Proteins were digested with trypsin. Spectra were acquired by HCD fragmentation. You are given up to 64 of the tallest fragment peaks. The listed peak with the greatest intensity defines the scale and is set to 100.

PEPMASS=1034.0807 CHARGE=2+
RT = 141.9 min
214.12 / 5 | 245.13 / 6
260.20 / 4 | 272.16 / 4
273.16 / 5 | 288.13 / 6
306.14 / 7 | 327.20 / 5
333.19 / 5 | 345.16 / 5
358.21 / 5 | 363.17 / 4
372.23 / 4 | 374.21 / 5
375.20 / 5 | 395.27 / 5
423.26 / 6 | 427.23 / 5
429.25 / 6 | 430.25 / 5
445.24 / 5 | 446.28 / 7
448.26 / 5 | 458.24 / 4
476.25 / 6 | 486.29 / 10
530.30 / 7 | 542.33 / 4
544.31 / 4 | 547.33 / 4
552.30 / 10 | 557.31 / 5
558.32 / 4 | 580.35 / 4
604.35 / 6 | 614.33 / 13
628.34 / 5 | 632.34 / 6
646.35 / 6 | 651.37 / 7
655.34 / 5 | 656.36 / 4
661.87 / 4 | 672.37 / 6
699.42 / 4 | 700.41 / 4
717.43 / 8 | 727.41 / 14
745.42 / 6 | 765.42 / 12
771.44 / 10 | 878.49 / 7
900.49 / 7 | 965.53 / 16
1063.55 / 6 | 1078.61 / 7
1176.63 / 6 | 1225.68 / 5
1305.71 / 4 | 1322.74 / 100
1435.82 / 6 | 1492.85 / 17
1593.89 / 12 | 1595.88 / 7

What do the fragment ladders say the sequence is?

The neutral mass calculated from the precursor m/z 1034.0807 and charge 2+ is 2066.147 Da.

y ions: C-terminus first, starting mass water plus a proton (19.018):
y2 260.20: +241.18 = a gap (could be K + L/I, in either order)
y3 423.26: +163.06 = Y
y4 552.30: +129.04 = E
y5 651.37: +99.07 = V
y6 765.42: +114.05 = N
y7 878.49: +113.07 = L/I
y8 965.53: +87.04 = S
y9 1078.61: +113.08 = L/I
y10 1225.68: +147.07 = F
y11 1322.74: +97.06 = P
y12 1435.82: +113.08 = L/I
y13 1492.85: +57.03 = G
y14 1593.89: +101.04 = T
From the final y ion to the whole peptide (MH+): 473.26 = a stretch that the mass alone does not identify

b series (read from the N-terminus; start 1.007, a proton):
b? 327.20: +326.19 = a stretch that the mass alone does not identify
b? 632.34: +305.14 = a stretch that the mass alone does not identify
b? 745.42: +113.08 = L/I

Given the precursor mass, the b ion at 327.20 and the y ion at 1593.89 break bonds that are 147.07 apart: F

That gives <gap 326.19>FTGLPFLSLNVEY<gap 241.18>; these steps do not settle the rest. Any L could be I.

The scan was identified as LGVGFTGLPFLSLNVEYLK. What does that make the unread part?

LGVG accounts for the 326.19 gap (calc. 326.195).
LK accounts for the 241.18 gap (calc. 241.179).
The peptide's calculated mass is 2066.145 Da.

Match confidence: 0.99
Annotation:
y(2): 260.20
y(3): 423.26
y(4): 552.30
y(5): 651.37
y(6): 765.42
y(7): 878.49
y(8): 965.53
y(9): 1078.61
y(10): 1225.68
y(11): 1322.74
y(11)(2+): 661.87
y(12): 1435.82
y(13): 1492.85
y(14): 1593.89
b(4): 327.20
b(7): 632.34
b(8): 745.42
y(11)-17: 1305.71
b(6)-18: 557.31
b(7)-18: 614.33
b(8)-18: 727.41
a(8): 717.43
int NV: 214.12
int PF: 245.13
int TGL: 272.16
int GFT-18: 288.13
int GFT: 306.14
int LPF: 358.21
int GFTG: 363.17
int PFLS: 445.24
int PFLSLN: 672.37